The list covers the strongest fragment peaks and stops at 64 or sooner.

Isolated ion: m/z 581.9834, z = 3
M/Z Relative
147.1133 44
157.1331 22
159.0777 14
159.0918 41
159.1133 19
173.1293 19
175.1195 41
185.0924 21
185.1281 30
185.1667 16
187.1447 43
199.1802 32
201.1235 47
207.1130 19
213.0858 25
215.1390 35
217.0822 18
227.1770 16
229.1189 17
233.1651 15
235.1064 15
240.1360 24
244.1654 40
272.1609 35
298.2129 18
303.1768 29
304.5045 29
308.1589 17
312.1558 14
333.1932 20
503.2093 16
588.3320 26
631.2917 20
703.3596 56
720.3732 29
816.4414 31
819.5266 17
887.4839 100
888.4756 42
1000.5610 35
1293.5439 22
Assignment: ETLESALIALDSEKPK (0.99)
Elemental formula: C76H130N18O28
Bonds covered: 8 of 15
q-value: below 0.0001
From protein: Histone-lysine N-methyltransferase EHMT1 (EHMT1, Q9H9B1)
Position in protein: 718-733
Neutral mass: 1742.928 Da
Fragment assignments:
| m/z | ion |
|---|---|
| 147.1133 | y1 |
| 213.0858 | b2-H2O |
| 244.1654 | y2 |
| 272.1609 | internal SAL |
| 298.2129 | internal ALI |
| 588.3320 | y5 |
| 631.2917 | b6 |
| 703.3596 | y6 |
| 816.4414 | y7 |
| 887.4839 | y8 |
| 1000.5610 | y9 |

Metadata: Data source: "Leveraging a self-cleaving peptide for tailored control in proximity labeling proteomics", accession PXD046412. Material from Homo sapiens was analysed. The sample: material: cells; extract: streptavidin pull-down of biotinylated proteins. Protease for the digest: trypsin. Instrument used: Q Exactive HF. Fragment m/z values are singly charged equivalents where a charge could be assigned, and as recorded otherwise.